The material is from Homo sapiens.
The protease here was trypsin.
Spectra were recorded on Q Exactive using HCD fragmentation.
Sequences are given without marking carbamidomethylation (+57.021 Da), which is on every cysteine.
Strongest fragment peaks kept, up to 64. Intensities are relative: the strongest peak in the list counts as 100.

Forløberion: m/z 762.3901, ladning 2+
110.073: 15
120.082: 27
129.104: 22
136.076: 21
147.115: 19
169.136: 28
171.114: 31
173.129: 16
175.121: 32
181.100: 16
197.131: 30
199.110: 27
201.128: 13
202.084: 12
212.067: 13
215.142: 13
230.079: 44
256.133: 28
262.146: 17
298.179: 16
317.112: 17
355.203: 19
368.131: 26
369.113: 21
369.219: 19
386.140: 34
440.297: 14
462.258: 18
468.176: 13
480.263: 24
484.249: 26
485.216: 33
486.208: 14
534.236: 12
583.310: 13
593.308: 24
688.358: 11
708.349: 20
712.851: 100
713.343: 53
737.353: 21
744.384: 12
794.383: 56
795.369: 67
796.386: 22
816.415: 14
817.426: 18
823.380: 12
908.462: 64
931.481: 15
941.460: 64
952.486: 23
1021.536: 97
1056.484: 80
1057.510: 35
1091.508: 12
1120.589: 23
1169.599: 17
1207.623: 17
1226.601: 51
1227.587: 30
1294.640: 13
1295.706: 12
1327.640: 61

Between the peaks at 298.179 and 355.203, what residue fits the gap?
The residue mass of glycine (G) is 57.021, which matches the gap of 57.024.

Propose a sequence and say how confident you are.
VPTGLDFGQEGFTR - 99%

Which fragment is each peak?
120.082 (immonium F) | 169.136 (a2) | 175.121 (y1) | 197.131 (b2) | 256.133 (int(PTG)) | 298.179 (b3) | 355.203 (b4) | 369.219 (int(PTGL)) | 462.258 (y4-H2O) | 480.263 (y4) | 484.249 (int(PTGLD)) | 583.310 (b6) | 712.851 (y13++) | 737.353 (y6) | 794.383 (y7) | 941.460 (y8) | 1056.484 (y9) | 1226.601 (y11) | 1327.640 (y12)

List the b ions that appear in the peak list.
b2, b3, b4 and b6.

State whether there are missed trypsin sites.
It has none.

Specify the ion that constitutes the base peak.
The ion at m/z 712.851 is y13++, corresponding to the last 13 residues (PTGLDFGQEGFTR), charge 2+.